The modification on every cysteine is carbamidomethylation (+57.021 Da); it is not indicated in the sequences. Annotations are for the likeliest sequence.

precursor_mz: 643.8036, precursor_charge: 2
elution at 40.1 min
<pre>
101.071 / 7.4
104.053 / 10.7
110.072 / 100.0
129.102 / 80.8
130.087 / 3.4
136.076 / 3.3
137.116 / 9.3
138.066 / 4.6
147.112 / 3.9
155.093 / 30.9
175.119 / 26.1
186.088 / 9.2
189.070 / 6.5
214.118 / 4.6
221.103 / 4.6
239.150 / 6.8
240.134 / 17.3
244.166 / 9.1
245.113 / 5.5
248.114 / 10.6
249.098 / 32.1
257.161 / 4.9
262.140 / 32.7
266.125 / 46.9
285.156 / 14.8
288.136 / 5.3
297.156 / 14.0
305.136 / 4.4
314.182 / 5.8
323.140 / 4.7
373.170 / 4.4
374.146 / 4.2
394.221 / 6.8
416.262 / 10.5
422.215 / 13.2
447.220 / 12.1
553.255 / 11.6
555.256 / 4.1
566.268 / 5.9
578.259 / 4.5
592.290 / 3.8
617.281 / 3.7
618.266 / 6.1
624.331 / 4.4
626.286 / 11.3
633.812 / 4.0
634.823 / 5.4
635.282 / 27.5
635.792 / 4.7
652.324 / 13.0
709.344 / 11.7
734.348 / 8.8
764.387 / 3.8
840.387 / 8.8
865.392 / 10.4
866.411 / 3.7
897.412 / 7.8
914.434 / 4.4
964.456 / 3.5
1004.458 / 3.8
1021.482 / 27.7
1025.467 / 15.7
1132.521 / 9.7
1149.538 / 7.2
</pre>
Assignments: 262.140 is y2 | 447.220 is y4 | 578.259 is y5 | 635.282 is y6 | 734.348 is y7 | 865.392 is y8 | 964.456 is y9 | 1021.482 is y10 | 1149.538 is y11 | 266.125 is b2 | 422.215 is b4 | 553.255 is b5 | 652.324 is b6 | 709.344 is b7 | 840.387 is b8 | 897.412 is b9 | 1025.467 is b10 | 245.113 is y2-17 | 373.170 is y3-17 | 1004.458 is y10-17 | 1132.521 is y11-17 | 566.268 is y11-18^2+ | 248.114 is b2-18 | 249.098 is b2-17 | 305.136 is b3-18 | 394.221 is a4 | 624.331 is a6 | 186.088 is int QG | 189.070 is int GM | 257.161 is int QK | 285.156 is int QGV | 288.136 is int GVM | 314.182 is int GQK | 101.071 is Imm-Q | 104.053 is Imm-M | 110.072 is Imm-H
Best hit: HQGVMVGMGQKD
Certainty: 0.99
Modifications: none | Backbone bonds with an ion: 10 of 11 | Stretches of unproven order: K11-D12

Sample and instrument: The sample originates from Homo sapiens. Experimental condition: material: prostate tissue, FFPE radical prostatectomy; method: Super-SILAC spike-in standard, Q Exactive; extract: whole cell protein extract, FASP digest, SAX fractionation. Fragmentation was carried out by HCD.